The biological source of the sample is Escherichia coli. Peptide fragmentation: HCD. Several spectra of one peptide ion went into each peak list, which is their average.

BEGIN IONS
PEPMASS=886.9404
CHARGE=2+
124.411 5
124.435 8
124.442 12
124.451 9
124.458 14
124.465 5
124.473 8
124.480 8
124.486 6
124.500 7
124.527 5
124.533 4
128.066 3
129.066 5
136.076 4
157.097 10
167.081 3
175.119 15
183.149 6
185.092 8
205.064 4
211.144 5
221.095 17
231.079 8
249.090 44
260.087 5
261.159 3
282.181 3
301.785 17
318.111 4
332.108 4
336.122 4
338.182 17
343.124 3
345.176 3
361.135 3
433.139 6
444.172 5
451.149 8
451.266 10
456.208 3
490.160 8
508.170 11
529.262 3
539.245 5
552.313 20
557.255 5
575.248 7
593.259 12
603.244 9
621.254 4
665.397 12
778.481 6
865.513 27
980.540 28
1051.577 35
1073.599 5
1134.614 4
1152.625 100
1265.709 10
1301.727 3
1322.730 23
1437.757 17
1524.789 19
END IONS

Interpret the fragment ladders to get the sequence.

Precursor record: m/z 886.9404 | charge 2+ | neutral mass 1771.866 Da.

Reading from the C-terminal end, the y series starts at water plus a proton (19.018):
y1 175.119: +156.101 = R
y2 338.182: +163.063 = Y
y3 451.266: +113.084 = L/I
y4 552.313: +101.047 = T
y5 665.397: +113.084 = L/I
y6 778.481: +113.084 = L/I
y7 865.513: +87.032 = S
y8 980.540: +115.027 = D
y9 1051.577: +71.037 = A
y10 1152.625: +101.048 = T
y11 1265.709: +113.084 = L/I
y12 1322.730: +57.021 = G
y13 1437.757: +115.027 = D
y14 1524.789: +87.032 = S
From the last y ion to the whole peptide (MH+): 248.08 = a gap that may be M(+15.99) + T (this step gives no order)

b ladder, starting at 1.007 for a proton, read from the N-terminus:
b2 249.090: +248.083 = a gap that may be M(+15.99) + T (this step gives no order)
b3 336.122: +87.032 = S
b4 451.149: +115.027 = D
b5 508.170: +57.021 = G
b6 621.254: +113.084 = L/I

So far the sequence reads [gap 248.083]SDGLTADSLLTLYR, with masses in place of the unread parts. Leu and Ile weigh the same, so both are written L.

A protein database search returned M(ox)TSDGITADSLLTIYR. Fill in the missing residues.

248.083 = M(ox)T (calculated 248.083)
The whole peptide comes to 1771.866 Da, against 1771.866 measured.

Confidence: confident
Fragment matches: 136.08 (immonium Y), 175.12 (y1), 185.09 (b2-CH4SO), 221.10 (a2), 231.08 (b2-H2O), 249.09 (b2), 260.09 (internal-SDG), 318.11 (b3-H2O), 336.12 (b3), 338.18 (y2), 361.14 (internal-TSDG), 433.14 (b4-H2O), 444.17 (b5-CH4SO), 451.15 (b4), 451.27 (y3), 490.16 (b5-H2O), 508.17 (b5), 552.31 (y4), 557.26 (b6-CH4SO), 593.26 (a6), 603.24 (b6-H2O), 621.25 (b6), 665.40 (y5), 778.48 (y6), 865.51 (y7), 980.54 (y8), 1051.58 (y9), 1134.61 (y10-H2O), 1152.63 (y10), 1265.71 (y11), 1322.73 (y12), 1437.76 (y13), 1524.79 (y14)